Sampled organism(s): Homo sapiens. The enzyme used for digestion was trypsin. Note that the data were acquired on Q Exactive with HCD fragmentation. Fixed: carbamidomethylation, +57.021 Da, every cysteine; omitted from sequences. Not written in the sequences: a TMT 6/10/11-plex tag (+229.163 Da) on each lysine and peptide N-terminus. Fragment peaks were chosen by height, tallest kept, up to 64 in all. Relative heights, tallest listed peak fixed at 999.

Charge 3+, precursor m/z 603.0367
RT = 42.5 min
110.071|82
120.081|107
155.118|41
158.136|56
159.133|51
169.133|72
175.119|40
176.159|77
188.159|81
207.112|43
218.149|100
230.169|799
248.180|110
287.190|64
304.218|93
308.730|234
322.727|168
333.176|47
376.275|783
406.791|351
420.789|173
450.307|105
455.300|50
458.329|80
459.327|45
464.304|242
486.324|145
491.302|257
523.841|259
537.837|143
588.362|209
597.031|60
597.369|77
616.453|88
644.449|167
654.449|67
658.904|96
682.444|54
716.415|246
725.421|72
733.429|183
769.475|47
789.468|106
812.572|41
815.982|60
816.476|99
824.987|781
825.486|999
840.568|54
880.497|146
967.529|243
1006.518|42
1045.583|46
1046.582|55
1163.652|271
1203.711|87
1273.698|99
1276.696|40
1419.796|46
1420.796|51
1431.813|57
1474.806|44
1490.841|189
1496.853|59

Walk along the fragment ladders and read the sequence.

Charge 3+ and m/z 603.0367 put the neutral mass of the precursor at 1806.088 Da.

Beginning at water plus a proton (19.018), read the y ions from the C-terminus:
y1 376.275: +357.257 = K(+229.16)
y2 491.302: +115.027 = D
y4 733.429: +242.127 = possibly E + L/I (order not shown)
y5 880.497: +147.068 = F
y6 967.529: +87.032 = S
y8 1163.652: +196.123 = possibly P + V (order not shown)
Subtract the last y ion from the whole peptide (MH+): 643.44 = possibly G + K(+229.16), after taking off the terminal +229.16 (order not shown)

b series, N-terminal residue first, counted from a proton (1.007):
b1 287.190: +286.183 = G with the terminal +229.16
b2 644.449: +357.259 = K(+229.16)
b4 840.568: +196.119 = possibly P + V (order not shown)
b ion 1203.711: +363.143 = an unresolved gap
b ion 1431.813: +228.102 = possibly D + L/I, or E + V, or M + P, or N + N (order not shown)
Delta mass, final b ion to full peptide (MH+ minus water): 357.27 = K(+229.16)

Across the two ladders, b 1203.711 to the complement of y 733.429: 129.04 = E
Across the two ladders, b 1203.711 to the complement of y 491.302: 113.09 = L/I

Sequence with mass gaps: GK{196.119}SFELDK. Each L may be isoleucine.

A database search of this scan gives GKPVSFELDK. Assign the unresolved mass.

PV accounts for the 196.119 gap (calc. 196.121).
Whole peptide: calculated 1806.086 Da, measured 1806.088.

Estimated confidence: 99%
Ions assigned: imm F (120.08); tag ion (230.17); b(1) (287.19); b(2)++ (322.73); y(1) (376.28); b(4)++ (420.79); b(5)-H2O++ (455.30); b(5)++ (464.30); y(2) (491.30); b(6)++ (537.84); parent-H2O+++ (597.03); parent-H2O+++ iso1 (597.37); a(2) (616.45); b(2) (644.45); b(8)++ (658.90); b(9)++ (716.42); y(4) (733.43); a(4) (812.57); b(4) (840.57); y(5) (880.50); y(6) (967.53); y(8) (1163.65); b(7) (1203.71); b(9) (1431.81)